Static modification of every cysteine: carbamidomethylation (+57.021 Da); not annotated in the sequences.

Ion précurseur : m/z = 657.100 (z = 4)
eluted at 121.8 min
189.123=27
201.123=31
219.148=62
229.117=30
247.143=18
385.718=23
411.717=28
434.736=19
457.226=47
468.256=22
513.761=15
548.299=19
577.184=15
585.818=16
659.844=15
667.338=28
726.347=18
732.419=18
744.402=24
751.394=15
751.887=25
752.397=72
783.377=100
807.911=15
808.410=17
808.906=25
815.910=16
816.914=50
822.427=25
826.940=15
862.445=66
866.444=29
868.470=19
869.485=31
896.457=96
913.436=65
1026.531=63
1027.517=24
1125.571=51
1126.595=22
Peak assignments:
| m/z | ion |
|---|---|
| 1125.571 | b21²⁺ |
| 869.485 | y8 |
| 808.906 | y15²⁺ |
| 744.402 | y14²⁺ |
| 548.299 | y5 |
| 732.419 | y7 |
| 585.818 | y11²⁺ |
Hits:
1. IIHDNFGIVEGLM[Oxidation]TTVHAITATQK: 0.50
2. IIHNNFGIVEGLM[Oxidation]TTVHAITATQK at M+1: 0.35
More than one sequence is compatible with the scan.

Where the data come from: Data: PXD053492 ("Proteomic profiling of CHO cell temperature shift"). Organism(s): Cricetulus griseus. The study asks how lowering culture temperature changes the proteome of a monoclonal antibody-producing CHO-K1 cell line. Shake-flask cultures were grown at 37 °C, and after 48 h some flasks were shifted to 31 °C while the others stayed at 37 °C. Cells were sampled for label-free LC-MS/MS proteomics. Sample details: strain: CHO-K1 (monoclonal antibody producing); material: cells; medium: SFM-II; treatment: temperature shift to 31 °C. Proteins were proteolysed with trypsin. Fragmentation by HCD; spectra measured on Orbitrap Eclipse.